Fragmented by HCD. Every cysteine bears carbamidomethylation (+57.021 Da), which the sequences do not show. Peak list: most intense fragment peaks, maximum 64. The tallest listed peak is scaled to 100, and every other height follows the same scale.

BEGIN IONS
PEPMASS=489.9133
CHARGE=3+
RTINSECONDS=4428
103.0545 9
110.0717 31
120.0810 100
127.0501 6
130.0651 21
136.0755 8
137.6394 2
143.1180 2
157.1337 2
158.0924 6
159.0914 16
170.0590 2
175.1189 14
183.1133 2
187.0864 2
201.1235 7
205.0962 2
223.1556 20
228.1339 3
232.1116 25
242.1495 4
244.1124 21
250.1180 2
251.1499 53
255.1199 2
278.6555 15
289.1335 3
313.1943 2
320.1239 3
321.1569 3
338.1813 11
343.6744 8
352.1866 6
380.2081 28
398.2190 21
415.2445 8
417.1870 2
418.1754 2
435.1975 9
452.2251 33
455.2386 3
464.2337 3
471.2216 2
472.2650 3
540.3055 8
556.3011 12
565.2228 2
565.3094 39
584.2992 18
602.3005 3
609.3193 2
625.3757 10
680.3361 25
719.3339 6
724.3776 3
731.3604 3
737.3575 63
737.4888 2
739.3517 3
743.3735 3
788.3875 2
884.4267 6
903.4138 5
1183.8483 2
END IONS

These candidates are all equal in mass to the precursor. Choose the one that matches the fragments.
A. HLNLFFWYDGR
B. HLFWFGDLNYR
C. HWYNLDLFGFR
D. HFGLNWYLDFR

HLFWFGDLNYR, candidate B. Matched fragment ions of the b and y series: 2 for A, 13 for B, 2 for C and 2 for D.

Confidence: 0.99
Peak assignments:
110.0717	immonium H
120.0810	immonium F
136.0755	immonium Y
158.0924	y1-17
159.0914	immonium W
175.1189	y1
205.0962	FG internal
223.1556	a2
228.1339	LN internal
251.1499	b2
320.1239	FGD internal
321.1569	y2-17
338.1813	y2
380.2081	b3-18
398.2190	b3
435.1975	y3-17
452.2251	y3
556.3011	a4
565.3094	y4
584.2992	b4
680.3361	y5
731.3604	b5
737.3575	y6
788.3875	b6
884.4267	y7
903.4138	b7